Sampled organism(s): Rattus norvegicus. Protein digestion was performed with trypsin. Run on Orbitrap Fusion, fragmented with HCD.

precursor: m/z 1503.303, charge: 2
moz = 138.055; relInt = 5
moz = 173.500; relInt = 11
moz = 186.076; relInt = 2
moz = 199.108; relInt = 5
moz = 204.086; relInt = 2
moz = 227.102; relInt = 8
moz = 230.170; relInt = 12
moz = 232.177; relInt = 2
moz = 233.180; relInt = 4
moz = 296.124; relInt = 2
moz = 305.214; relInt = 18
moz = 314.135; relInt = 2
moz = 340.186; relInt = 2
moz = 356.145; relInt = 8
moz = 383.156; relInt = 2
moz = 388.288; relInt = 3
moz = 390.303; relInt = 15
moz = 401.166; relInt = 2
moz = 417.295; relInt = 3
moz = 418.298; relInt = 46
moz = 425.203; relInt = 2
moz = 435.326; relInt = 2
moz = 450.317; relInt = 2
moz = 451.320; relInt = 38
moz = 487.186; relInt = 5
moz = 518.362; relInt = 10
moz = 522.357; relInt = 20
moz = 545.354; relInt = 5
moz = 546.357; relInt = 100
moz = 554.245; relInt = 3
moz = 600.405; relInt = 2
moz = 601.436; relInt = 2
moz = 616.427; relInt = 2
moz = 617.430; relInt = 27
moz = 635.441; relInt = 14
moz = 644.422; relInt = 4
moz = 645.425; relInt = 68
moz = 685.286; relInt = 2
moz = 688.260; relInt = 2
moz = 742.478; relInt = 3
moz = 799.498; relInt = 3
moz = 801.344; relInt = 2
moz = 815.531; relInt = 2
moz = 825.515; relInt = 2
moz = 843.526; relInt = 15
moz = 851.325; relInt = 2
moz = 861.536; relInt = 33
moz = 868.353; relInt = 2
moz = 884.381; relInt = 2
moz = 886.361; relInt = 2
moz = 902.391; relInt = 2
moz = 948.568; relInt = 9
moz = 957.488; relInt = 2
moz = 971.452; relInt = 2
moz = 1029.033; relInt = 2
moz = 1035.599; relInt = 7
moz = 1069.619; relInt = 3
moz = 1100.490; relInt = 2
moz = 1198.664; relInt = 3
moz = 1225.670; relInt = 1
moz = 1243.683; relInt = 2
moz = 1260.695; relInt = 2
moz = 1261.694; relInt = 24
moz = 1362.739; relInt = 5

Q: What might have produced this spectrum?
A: {"[+304.2071]-LQVPTPEEMSNLTPESSPELAK[+304.2071]": "firm, 99%"}

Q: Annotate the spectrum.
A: 546.357 = b2 | 645.425 = b3 | 418.298 = b1 | 451.320 = y1 | 861.536 = y5 | 617.430 = a3 | 1261.694 = y9 | 522.357 = y2 | 305.214 = whole tag | 390.303 = a1 | 843.526 = b5 | 635.441 = y3 | 518.362 = a2 | 948.568 = y6 | 356.145 = int PEE | 227.102 = int PE | 1035.599 = y7 | 487.186 = int PEEM | 1362.739 = y10 | 199.108 = int PT | 1198.664 = b8 | 554.245 = int PTPEE | 742.478 = b4 | 1069.619 = b7 | 825.515 = b5-H2O | 401.166 = int PESS | 425.203 = int PTPE | 688.260 = int PEEMSN | 314.135 = int PES | 1243.683 = y9-H2O | 815.531 = a5 | 685.286 = int PTPEEM | 340.186 = int PEL | 296.124 = int PES-H2O

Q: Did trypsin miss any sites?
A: None.

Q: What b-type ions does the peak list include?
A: b1, b2, b3, b4, b5, b7 and b8.

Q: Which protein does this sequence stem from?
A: BR serine/threonine kinase 2 (Brsk2, A0A8I6ABA6), residues 620 to 641.

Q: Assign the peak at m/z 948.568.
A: The m/z 948.568 peak is y6, meaning the last 6 residues (SPELAK), charge 1+.